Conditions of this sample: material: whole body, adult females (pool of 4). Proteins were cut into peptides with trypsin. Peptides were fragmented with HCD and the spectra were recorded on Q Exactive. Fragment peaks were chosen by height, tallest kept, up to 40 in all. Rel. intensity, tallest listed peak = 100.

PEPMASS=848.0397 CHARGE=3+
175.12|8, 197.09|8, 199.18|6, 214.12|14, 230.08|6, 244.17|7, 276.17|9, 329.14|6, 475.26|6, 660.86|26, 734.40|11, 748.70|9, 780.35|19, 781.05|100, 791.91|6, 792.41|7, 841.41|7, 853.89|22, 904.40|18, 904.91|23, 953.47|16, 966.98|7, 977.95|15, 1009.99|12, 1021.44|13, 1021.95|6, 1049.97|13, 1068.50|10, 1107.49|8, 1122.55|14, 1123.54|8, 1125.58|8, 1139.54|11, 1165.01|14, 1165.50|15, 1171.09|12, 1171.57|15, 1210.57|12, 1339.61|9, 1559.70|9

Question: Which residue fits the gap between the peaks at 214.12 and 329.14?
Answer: The spacing of 115.02 matches aspartate (D), whose residue mass is 115.03.

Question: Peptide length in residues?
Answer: Peptide length = 23 residues.

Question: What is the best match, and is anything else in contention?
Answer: VNDDGSFTFGYEAADGSFKEETR (confidence 99%)

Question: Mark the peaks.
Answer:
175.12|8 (y1), 197.09|8 (b2-NH3), 199.18|6 (n/a), 214.12|14 (b2), 230.08|6 (int(ND)), 244.17|7 (n/a), 276.17|9 (y2), 329.14|6 (b3), 475.26|6 (n/a), 660.86|26 (n/a), 734.40|11 (n/a), 748.70|9 (n/a), 780.35|19 (y14 2+), 781.05|100 (n/a), 791.91|6 (n/a), 792.41|7 (n/a), 841.41|7 (n/a), 853.89|22 (y15 2+), 904.40|18 (y16 2+), 904.91|23 (y16 2+ M+1), 953.47|16 (y8), 966.98|7 (n/a), 977.95|15 (y17 2+), 1009.99|12 (n/a), 1021.44|13 (n/a), 1021.95|6 (n/a), 1049.97|13 (y19 2+), 1068.50|10 (y9), 1107.49|8 (y20 2+), 1122.55|14 (n/a), 1123.54|8 (n/a), 1125.58|8 (n/a), 1139.54|11 (y10), 1165.01|14 (n/a), 1165.50|15 (n/a), 1171.09|12 (n/a), 1171.57|15 (n/a), 1210.57|12 (y11), 1339.61|9 (y12), 1559.70|9 (y14)

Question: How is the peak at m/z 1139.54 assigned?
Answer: The m/z 1139.54 peak is y10, meaning the last 10 residues (ADGSFKEETR), charge 1+.

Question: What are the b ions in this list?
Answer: b2 and b3.

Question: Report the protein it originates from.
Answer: Uncharacterized protein (PSYICH_LOCUS5490, A0A9P0G9A7), residues 111 to 133.

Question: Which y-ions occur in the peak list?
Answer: y1, y2, y8, y9, y10, y11, y12, y14, y15, y16, y17, y19 and y20.